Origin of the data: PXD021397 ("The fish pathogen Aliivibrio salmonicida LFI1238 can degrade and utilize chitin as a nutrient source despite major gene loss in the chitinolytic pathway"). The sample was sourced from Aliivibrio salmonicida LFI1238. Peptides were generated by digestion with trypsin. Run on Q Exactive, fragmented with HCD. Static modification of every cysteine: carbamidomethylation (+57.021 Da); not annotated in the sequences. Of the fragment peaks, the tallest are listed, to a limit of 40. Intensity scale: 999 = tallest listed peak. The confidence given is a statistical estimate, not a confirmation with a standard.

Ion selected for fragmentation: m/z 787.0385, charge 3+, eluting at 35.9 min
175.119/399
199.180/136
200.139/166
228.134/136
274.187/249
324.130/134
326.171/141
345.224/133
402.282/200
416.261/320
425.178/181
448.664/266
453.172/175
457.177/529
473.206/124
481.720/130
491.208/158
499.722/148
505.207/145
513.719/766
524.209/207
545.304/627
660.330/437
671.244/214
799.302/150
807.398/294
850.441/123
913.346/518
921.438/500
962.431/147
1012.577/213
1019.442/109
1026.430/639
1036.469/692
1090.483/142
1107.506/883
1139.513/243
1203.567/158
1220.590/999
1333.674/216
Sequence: ADHEAM[+15.9949]QNLILADNFDEAAVR (0.99)
PTMs: oxidation on M6
Chemical formula: C99H155N29O36S
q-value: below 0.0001
Protein match: Periplasmic protein CpxP (VSAL_I2796, B6EN62)
Neutral mass: 2358.094 Da
Residues the ladder does not order: A1-H3
Fragment ions: {"1220.59": "y11+", "1107.51": "y10+", "513.72": "b9++", "1036.47": "y9+", "1026.43": "b9+", "545.30": "y5+", "457.18": "b8++", "913.35": "b8+", "921.44": "y8+", "660.33": "y6+", "175.12": "y1+", "416.26": "y4+", "807.40": "y7+", "448.66": "b8-NH3++", "274.19": "y2+", "1139.51": "b10+", "1333.67": "y12+", "671.24": "b6+", "524.21": "b5+", "425.18": "a4+", "453.17": "b4+", "200.14": "internal-NL-CO", "1203.57": "y11-NH3+", "799.30": "b7+", "962.43": "b9-CH4SO+", "505.21": "b9-NH3++", "1090.48": "y10-NH3+", "228.13": "internal-NL", "324.13": "b3+", "345.22": "y3+", "1019.44": "y9-NH3+"}